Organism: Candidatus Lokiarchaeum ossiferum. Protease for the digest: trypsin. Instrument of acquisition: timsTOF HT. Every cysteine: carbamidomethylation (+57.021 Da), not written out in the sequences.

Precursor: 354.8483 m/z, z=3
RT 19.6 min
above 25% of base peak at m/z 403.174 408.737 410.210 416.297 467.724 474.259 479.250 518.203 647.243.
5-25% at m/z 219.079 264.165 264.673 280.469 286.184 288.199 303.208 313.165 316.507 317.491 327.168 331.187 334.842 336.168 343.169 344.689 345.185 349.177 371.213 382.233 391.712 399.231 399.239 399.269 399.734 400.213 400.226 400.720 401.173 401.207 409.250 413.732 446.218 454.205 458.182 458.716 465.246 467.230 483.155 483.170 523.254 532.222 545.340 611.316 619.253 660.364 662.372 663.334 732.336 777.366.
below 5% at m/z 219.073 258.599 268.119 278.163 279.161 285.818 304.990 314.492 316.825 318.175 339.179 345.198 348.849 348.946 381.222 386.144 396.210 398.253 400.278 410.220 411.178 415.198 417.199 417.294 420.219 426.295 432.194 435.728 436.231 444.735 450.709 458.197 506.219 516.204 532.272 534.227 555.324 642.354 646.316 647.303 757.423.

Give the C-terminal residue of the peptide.
It is lysine (K).

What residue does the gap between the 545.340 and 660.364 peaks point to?
The separation is 115.024, consistent with aspartate (D) at residue mass 115.027.

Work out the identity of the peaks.
a2 = 219.079 | y4-H2O++ = 264.165 | y2-NH3 = 286.184 | y2 = 303.208 | y7+++ = 316.507 | precursor-H2O+++ = 348.849 | precursor-NH3+++ = 349.177 | internal ELR-H2O = 381.222 | b3-NH3 = 386.144 | internal ELR = 399.231 | y3-NH3 = 399.269 | y6-H2O++ = 399.734 | y6-NH3++ = 400.226 | internal RDE = 401.173 | b3 = 403.174 | y6++ = 408.737 | y3 = 416.297 | b7++ = 458.716 | y7-H2O++ = 465.246 | y7++ = 474.259 | b4 = 518.203 | y4 = 545.340 | y5-H2O = 642.354 | b5 = 647.243 | y5 = 660.364

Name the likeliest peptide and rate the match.
1) DMRDELRK - high